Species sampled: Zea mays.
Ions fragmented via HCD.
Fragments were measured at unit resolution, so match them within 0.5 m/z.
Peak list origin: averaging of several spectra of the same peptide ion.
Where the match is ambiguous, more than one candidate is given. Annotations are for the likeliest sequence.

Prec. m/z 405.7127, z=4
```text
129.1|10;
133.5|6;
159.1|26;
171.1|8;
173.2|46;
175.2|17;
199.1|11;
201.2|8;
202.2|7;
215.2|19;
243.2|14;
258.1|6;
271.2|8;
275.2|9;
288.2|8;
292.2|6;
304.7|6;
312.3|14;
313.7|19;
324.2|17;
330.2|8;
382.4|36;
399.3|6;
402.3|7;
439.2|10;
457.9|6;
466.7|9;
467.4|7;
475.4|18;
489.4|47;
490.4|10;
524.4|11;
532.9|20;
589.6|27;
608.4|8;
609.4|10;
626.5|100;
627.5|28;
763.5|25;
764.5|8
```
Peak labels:
159.1 immonium W
175.2 y1
215.2 a2
243.2 b2
271.2 y2-NH3
288.2 y2
312.3 b3-H2O
313.7 y5²⁺
330.2 b3
382.4 y6²⁺
402.3 y3
475.4 y7²⁺
489.4 y4
490.4 y4 iso1
532.9 y8²⁺
589.6 y9²⁺
608.4 y5-H2O
609.4 y5-NH3
626.5 y5
627.5 y5 iso1
763.5 y6
764.5 y6 iso1
Ranking:
  IESILDWHHSNLR, 99%
Modifications: none
Molecular formula: C72H110N22O21
Calculated mass: 1618.8216 Da
Share of listed intensity explained: 72%
Backbone bonds with an ion: 11 of 12